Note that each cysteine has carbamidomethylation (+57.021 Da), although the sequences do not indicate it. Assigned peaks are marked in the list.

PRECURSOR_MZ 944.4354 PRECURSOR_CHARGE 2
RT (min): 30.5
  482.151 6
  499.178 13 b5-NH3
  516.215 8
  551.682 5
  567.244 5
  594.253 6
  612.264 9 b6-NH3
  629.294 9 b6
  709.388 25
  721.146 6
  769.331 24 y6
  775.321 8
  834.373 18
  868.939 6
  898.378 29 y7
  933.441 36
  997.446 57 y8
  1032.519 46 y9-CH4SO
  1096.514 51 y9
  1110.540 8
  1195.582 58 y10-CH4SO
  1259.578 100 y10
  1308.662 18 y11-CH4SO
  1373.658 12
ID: SAENNLYVVEGM(ox)QFDR
Certainty: strong, 90%
Mass error: +5.0 ppm | Intensity explained: 74% | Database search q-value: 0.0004 | Residues the ladder does not order: S1-L6, G11-R16

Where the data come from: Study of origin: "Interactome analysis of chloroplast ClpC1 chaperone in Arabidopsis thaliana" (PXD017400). Sample organism: Arabidopsis thaliana. Sample details: material: rosette leaf, StrepTactin affinity eluate. Protein cleavage by trypsin. The instrument was Q Exactive.